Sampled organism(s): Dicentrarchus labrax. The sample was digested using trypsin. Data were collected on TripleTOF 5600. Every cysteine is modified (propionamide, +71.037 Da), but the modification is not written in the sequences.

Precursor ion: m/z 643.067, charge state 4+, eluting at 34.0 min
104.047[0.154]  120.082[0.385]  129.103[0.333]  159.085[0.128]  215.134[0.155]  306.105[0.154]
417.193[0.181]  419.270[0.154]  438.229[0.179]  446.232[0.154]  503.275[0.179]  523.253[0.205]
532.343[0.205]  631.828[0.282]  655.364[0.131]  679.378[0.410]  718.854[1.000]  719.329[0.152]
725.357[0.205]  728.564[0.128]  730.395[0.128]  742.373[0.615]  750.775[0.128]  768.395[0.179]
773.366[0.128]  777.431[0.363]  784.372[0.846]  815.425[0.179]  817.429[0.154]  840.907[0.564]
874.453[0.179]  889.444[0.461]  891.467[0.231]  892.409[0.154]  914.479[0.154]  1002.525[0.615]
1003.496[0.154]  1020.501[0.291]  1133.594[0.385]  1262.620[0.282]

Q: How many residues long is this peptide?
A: Residues: 23.

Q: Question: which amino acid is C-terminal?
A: K, that is, lysine.

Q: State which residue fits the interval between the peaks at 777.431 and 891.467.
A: A residue mass of 114.043, that of asparagine (N), matches the observed gap of 114.036.

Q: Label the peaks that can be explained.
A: 718.854 -> y13++ | 784.372 -> y14++ | 742.373 -> b7+ | 1002.525 -> b9+ | 840.907 -> y15++ | 889.444 -> b8+ | 1133.594 -> y11+ | 120.082 -> Imm-F | 777.431 -> y8+ | 129.103 -> y1-H2O+ | 1020.501 -> y10+ | 631.828 -> y12++ | 1262.620 -> y12+ | 891.467 -> y9+ | 532.343 -> y5+ | 725.357 -> b7-NH3+ | 523.253 -> y14+++ | 874.453 -> y9-NH3+ | 419.270 -> y4+ | 446.232 -> y9++ | 1003.496 -> y10-NH3+

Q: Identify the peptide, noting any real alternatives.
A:
- VKDIGNDFLMCEIENGGMLGSKK	0.99

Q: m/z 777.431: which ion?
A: You are looking at y8+ at m/z 777.431, which corresponds to the last 8 residues (GGMLGSKK), charge 1+.

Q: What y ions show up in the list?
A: y4, y5, y8, y9, y10, y11, y12, y13, y14 and y15.

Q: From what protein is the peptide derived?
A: Pyruvate kinase (A0A8C4F6F0), residues 232 to 254; it is shared, with other genes numbering 8.

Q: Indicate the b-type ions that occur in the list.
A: b7, b8 and b9.